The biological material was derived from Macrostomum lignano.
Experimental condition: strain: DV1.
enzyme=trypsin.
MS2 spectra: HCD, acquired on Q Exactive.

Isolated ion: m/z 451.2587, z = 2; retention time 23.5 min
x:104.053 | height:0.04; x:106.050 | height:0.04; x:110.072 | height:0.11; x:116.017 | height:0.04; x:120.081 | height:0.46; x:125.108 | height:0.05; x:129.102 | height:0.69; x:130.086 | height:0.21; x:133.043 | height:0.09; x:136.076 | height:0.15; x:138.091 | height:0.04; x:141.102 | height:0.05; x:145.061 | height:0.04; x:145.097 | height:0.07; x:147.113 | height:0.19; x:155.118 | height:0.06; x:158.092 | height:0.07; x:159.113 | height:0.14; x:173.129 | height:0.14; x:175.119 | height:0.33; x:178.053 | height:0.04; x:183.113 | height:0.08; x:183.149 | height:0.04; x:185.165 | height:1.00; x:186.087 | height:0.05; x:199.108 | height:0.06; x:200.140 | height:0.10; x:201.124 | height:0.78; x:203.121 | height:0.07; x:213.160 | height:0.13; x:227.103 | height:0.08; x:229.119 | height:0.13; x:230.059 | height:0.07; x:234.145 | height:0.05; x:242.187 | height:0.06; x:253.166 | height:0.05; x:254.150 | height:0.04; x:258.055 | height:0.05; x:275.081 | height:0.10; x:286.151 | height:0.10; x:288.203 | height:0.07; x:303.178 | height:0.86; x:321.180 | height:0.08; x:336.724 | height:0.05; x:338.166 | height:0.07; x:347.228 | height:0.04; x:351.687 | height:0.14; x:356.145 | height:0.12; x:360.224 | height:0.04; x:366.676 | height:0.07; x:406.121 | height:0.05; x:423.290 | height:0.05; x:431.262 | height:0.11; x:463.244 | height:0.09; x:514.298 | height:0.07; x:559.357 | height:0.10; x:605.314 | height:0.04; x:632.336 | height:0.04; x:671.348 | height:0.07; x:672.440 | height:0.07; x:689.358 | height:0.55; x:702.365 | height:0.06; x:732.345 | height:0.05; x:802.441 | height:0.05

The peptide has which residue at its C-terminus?
Arginine, symbol R.

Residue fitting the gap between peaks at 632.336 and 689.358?
gap=57.022; residue=glycine (G); residue mass=57.021

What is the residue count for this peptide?
8 residues long.

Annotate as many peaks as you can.
y1	175.12
y2	303.18
y5	632.34
y6	689.36
y7	802.44
b2	213.16
y1-NH3	158.09
y2-NH3	286.15
y6-H2O	671.35
a2	185.17
a3	242.19

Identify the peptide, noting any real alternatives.
VIGTLDQR - 0.98

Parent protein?
DnaJ homolog subfamily A member 1 (BOX15_Mlig009083g1, A0A267FJQ0), residues 278 to 285 (other genes whose proteins hold it: 5).

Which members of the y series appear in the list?
y1, y2, y5, y6 and y7.